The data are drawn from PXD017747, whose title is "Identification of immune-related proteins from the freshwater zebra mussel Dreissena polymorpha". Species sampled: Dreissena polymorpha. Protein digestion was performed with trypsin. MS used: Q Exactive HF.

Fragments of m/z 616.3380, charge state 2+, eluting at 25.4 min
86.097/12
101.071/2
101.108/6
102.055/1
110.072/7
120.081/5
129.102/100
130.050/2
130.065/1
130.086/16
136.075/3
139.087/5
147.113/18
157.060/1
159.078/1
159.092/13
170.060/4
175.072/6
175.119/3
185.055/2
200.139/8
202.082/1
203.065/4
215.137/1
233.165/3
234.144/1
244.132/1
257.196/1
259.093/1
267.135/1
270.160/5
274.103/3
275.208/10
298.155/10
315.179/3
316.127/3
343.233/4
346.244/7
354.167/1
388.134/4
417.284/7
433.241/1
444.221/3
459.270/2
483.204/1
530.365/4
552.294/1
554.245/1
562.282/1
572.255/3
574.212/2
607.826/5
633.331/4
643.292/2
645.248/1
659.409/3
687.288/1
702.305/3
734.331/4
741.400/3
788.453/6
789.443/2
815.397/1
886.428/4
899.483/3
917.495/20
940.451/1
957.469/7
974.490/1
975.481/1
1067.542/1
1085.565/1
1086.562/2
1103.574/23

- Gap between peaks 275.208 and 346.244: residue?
  It works out to 71.036, which fits alanine (A) (residue mass 71.037).

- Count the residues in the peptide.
  The peptide is 10 residues long.

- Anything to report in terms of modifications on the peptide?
  Negative.

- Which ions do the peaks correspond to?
  147.11 (y1 +K), 275.21 (y2 +K), 346.24 (y3 +A), 417.28 (y4 +A), 530.37 (y5 +L), 659.41 (y6 +E), 788.45 (y7 +E), 917.50 (y8 +E), 1103.57 (y9 +W), 552.29 (y9^2), 315.18 (b2 +KW), 444.22 (b3 +E), 702.31 (b5 +EE), 815.40 (b6 +L), 886.43 (b7 +A), 957.47 (b8 +A), 1085.57 (b9 +K), 129.10 (y1-H2O), 130.09 (y1-NH3), 257.20 (y2-H2O), 899.48 (y8-H2O), 1086.56 (y9-NH3), 298.16 (b2-NH3), 940.45 (b8-NH3), 1067.54 (b9-H2O), 101.11 (a1), 607.83 (precursor-NH3^2), 200.14 (AK internal), 259.09 (EE internal), 316.13 (WE internal), 388.13 (EEE internal), 574.21 (WEEE internal), 86.10 (imm L/I), 102.06 (imm E), 159.09 (imm W)

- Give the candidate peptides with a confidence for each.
  KWEEELAAKK (99%)

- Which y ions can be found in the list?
  y1, y2, y3, y4, y5, y6, y7, y8 and y9.

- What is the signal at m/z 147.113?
  That's y1 at m/z 147.113, in other words the last residue (K), charge 1+.

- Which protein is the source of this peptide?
  Arginine kinase (DPMN_045310, A0A9D4I1A3), residues 756 to 765.